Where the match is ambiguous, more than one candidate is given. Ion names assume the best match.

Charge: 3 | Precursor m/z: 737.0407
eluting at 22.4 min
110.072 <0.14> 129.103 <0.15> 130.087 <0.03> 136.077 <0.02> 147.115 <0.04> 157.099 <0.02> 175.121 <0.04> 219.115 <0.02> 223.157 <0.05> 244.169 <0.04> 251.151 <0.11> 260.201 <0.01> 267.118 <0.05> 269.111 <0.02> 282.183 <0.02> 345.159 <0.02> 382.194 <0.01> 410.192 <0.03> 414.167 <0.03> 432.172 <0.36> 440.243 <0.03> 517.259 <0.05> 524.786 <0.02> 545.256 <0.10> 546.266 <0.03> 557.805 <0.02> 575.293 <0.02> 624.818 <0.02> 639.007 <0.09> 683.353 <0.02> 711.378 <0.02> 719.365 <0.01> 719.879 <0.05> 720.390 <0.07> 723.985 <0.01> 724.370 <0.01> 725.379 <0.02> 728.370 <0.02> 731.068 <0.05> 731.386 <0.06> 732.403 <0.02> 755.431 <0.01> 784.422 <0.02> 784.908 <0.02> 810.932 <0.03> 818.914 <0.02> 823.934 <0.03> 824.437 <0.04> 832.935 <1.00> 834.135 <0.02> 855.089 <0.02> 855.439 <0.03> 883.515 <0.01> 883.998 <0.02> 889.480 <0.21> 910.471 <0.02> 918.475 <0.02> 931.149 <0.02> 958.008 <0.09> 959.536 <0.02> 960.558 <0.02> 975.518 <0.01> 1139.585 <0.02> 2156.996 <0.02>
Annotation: 175.121 y1 +R, 440.243 y3 +HQ, 725.379 y5 +RE, 719.879 y12++, 784.422 y13++ +E, 832.935 y14++ +P, 889.480 y15++ +L, 958.008 y16++ +H, 639.007 y16+++, 432.172 b3 +YMH, 545.256 b4 +L, 711.378 y12-NH3++, 823.934 y14-H2O++, 824.437 y14-NH3++, 414.167 b3-H2O, 267.118 a2, 517.259 a4, 223.157 HL-CO internal, 251.151 HL internal, 382.194 MHL internal, 110.072 imm. H, 136.077 imm. Y
Call: YMHLPEAVITTPMREHQR
How sure: 0.90
Mods: none
Elemental formula: C96H153N29O27S2
Theoretical neutral mass: 2208.0932 Da
Precursor mass error: +3.2 ppm
Share of listed intensity explained: 70%
Cleavages seen: 8 of 17
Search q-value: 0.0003
Order not shown by the fragments: Y1-M2, A7-M13, R14-E15, H16-Q17

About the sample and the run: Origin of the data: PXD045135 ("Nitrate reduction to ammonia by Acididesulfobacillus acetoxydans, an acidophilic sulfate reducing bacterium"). The sample is from Acididesulfobacillus acetoxydans. Recorded for this sample: strain: DSM 29876; material: cells; medium: anoxic basal medium with glycerol and yeast extract; time: mid-exponential phase; treatment: sulfate as electron acceptor (20 mM sulfate). Peptides were produced with trypsin as the protease. Fragmentation: HCD; instrument: Orbitrap Exploris 480.